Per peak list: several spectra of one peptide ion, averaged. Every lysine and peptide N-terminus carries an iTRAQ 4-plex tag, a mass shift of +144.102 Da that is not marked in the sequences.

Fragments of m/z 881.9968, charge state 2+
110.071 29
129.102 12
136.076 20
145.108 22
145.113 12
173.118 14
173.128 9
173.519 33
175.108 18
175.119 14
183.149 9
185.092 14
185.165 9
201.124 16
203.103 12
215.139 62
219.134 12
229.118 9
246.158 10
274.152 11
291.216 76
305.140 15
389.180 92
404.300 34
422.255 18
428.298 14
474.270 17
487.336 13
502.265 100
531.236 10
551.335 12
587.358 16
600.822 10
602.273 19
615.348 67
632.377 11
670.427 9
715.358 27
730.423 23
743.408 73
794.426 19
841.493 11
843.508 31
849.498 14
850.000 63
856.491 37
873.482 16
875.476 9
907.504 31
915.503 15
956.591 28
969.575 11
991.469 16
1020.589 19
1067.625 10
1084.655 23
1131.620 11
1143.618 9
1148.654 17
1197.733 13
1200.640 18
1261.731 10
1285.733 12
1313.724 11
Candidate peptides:
  EDLLQLLNEM(ox)LK: secure, 99%
Formula: C72[13C]6H135N17[15N]2O24S
Calculated mass: 1761.9790 Da
Matched intensity: 63%
Assignments:
110.071 29 unassigned
129.102 12 unassigned
136.076 20 unassigned
145.108 22 tag ion
145.113 12 unassigned
173.118 14 unassigned
173.128 9 unassigned
173.519 33 unassigned
175.108 18 unassigned
175.119 14 unassigned
183.149 9 unassigned
185.092 14 unassigned
185.165 9 unassigned
201.124 16 DL-CO internal
203.103 12 unassigned
215.139 62 unassigned
219.134 12 unassigned
229.118 9 DL internal
246.158 10 a1+
274.152 11 b1+
291.216 76 y1+
305.140 15 unassigned
389.180 92 b2+
404.300 34 y2+
422.255 18 unassigned
428.298 14 unassigned
474.270 17 a3+
487.336 13 y3-CH4SO+
502.265 100 b3+
531.236 10 unassigned
551.335 12 y3+
587.358 16 a4+
600.822 10 unassigned
602.273 19 unassigned
615.348 67 b4+
632.377 11 unassigned
670.427 9 unassigned
715.358 27 unassigned
730.423 23 y5-CH4SO+
743.408 73 b5+
794.426 19 y5+
841.493 11 unassigned
843.508 31 y6-CH4SO+
849.498 14 unassigned
850.000 63 precursor-CH4SO++
856.491 37 b6+
873.482 16 precursor-NH3++
875.476 9 unassigned
907.504 31 y6+
915.503 15 unassigned
956.591 28 y7-CH4SO+
969.575 11 b7+
991.469 16 unassigned
1020.589 19 y7+
1067.625 10 unassigned
1084.655 23 y8-CH4SO+
1131.620 11 y8-NH3+
1143.618 9 unassigned
1148.654 17 y8+
1197.733 13 y9-CH4SO+
1200.640 18 unassigned
1261.731 10 y9+
1285.733 12 unassigned
1313.724 11 unassigned

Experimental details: Biological source: Plasmodium falciparum. How were the ions fragmented? By HCD.